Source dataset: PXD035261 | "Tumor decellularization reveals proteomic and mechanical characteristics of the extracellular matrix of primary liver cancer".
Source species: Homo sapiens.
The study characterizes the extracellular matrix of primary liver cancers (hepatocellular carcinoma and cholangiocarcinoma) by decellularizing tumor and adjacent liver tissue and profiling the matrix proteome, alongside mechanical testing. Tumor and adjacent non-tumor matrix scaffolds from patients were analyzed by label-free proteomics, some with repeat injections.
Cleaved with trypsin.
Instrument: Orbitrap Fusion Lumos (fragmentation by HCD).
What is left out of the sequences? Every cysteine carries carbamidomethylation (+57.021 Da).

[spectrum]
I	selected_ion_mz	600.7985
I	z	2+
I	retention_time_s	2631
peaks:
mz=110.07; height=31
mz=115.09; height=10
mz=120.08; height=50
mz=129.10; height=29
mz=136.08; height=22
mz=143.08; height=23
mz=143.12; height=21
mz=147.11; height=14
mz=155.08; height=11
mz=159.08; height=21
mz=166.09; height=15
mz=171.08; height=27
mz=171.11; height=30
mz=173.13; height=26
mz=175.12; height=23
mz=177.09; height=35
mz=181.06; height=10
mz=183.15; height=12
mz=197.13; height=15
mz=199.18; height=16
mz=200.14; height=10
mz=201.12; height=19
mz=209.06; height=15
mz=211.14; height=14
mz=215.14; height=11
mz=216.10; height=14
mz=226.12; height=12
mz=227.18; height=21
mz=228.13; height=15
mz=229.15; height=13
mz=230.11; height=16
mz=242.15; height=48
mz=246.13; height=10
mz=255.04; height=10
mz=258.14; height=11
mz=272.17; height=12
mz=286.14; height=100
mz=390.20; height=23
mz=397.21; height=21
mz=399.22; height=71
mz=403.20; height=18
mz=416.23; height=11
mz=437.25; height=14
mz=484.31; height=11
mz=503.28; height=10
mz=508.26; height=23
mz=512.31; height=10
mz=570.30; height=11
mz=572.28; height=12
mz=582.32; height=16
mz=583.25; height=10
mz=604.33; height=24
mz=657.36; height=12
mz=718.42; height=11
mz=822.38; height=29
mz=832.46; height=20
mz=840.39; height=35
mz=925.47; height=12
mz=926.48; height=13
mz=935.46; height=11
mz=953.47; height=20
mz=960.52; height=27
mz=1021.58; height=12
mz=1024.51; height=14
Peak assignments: 177.09: y2, 171.11: b2, 242.15: b3, 840.39: b9, 953.47: b10, 1024.51: b11, 159.08: y2-H2O, 230.11: y3-H2O, 822.38: b9-H2O, 935.46: b10-H2O, 143.12: a2, 925.47: a10, 258.14: SGL internal, 120.08: imm. F, 136.08: imm. Y, 926.48: a10 M+1
Sequences that fit:
1. IGAFSYGSGLAAS, probability 80%
2. none of these, probability 20%
Observed mass: 1199.582 Da